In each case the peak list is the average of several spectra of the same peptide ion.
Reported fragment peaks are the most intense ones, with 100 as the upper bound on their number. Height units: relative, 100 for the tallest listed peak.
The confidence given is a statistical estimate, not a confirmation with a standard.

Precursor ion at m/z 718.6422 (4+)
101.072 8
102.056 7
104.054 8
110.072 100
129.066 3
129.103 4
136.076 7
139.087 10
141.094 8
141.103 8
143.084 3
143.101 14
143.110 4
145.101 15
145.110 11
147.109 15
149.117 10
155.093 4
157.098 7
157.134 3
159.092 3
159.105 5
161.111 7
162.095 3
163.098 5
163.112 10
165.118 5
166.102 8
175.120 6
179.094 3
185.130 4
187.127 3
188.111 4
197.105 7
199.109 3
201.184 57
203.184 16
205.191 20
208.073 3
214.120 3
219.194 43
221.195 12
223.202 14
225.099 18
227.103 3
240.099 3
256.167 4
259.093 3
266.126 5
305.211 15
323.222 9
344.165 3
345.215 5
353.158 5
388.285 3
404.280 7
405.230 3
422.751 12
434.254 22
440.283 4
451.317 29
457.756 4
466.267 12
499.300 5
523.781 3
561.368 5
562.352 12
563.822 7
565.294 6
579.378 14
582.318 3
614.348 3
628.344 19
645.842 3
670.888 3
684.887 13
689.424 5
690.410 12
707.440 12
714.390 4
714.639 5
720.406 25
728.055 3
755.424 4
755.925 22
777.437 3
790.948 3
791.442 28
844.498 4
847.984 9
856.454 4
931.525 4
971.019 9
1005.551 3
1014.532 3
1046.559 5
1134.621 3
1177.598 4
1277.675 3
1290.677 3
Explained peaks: 101.072 Imm-Q, 102.056 Imm-E, 104.054 Imm-M, 110.072 Imm-H, 143.084 int AA, 157.134 int LA-CO, 185.130 int LA, 197.105 int SH-CO, 214.120 int AAA, 225.099 int SH, 256.167 int LAA, 259.093 int EE, 266.126 int HQ, 305.211 tag ion, 353.158 int SHQ, 422.751 y(4)++, 434.254 b(1), 451.317 y(1), 457.756 y(5)-NH3++, 466.267 y(5)++, 499.300 b(3)++, 523.781 y(6)++, 561.368 y(2)-H2O, 562.352 y(2)-NH3, 563.822 b(4)++, 565.294 b(2), 579.378 y(2), 628.344 b(5)++, 645.842 y(8)++, 684.887 b(6)++, 689.424 y(3)-H2O, 690.410 y(3)-NH3, 707.440 y(3), 714.390 precursor-NH3++++, 714.639 precursor-NH3++++ 13C, 720.406 b(7)++, 755.925 b(8)++, 791.442 b(9)++, 844.498 y(4), 847.984 b(10)++, 931.525 y(5), 971.019 b(12)++, 1014.532 b(13)++, 1046.559 y(6), 1177.598 y(7), 1290.677 y(8)
First choice: [+304.2054]-EMK[+304.2054]EELAAALMDSHQQK[+304.2054]
Estimated confidence: 0.99
Lower-ranked matches: none close
Explained intensity: 55%
Bonds covered: 16 of 16
Protein match: Probable protease SohB (sohB, P0AG14)
Protein positions: 53-69
Species: Escherichia coli
Stretches of unproven order: none

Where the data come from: The sample is from Escherichia coli. Spectra were acquired by HCD fragmentation.